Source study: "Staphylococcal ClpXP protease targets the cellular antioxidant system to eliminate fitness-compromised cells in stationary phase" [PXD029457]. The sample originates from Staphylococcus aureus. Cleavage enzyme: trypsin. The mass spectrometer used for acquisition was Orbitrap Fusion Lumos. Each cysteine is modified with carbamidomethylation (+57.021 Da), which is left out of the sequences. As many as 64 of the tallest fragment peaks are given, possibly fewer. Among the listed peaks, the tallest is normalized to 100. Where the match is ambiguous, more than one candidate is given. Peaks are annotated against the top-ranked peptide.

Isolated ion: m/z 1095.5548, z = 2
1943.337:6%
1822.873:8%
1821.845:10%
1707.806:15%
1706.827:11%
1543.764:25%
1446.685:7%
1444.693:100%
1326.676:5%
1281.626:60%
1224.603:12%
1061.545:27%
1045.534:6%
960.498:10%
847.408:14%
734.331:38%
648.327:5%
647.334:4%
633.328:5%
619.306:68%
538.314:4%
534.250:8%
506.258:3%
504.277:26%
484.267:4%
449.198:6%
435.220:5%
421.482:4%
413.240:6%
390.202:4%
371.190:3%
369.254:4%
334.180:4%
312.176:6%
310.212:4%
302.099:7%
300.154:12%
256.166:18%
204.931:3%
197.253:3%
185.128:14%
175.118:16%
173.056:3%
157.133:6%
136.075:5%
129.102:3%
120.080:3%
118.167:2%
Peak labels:
175.118,y1 +R
504.277,y4 +ITD
619.306,y5 +D
734.331,y6 +N(deam)
847.408,y7 +I
960.498,y8 +I
1061.545,y9 +T
1224.603,y10 +Y
1281.626,y11 +G
1444.693,y12 +Y
1543.764,y13 +V
1706.827,y14 +Y
1821.845,y15 +D
185.128,b2 +AL
256.166,b3 +A
369.254,b4 +L
647.334,b6 +DY
157.133,a2
300.154,int(ALD)
413.240,int(LALD)
435.220,int(GYTI)
136.075,immonium Y
Best candidate: ALALDYVYGYTIIN(deam)DITDR - 99%
PTMs: deamidation on N14
Molecular formula: C100H152N22O33
Calculated monoisotopic mass: 2189.0892 Da
Intensity explained: 79%
Bond coverage: 15 of 18
Protein match: Uncharacterized protein SAV0968 (SAV0968, Q99VC2)
Protein's organism: Staphylococcus aureus
Precursor neutral mass: 2189.095 Da
Stretches of unproven order: A1-L2, I16-D18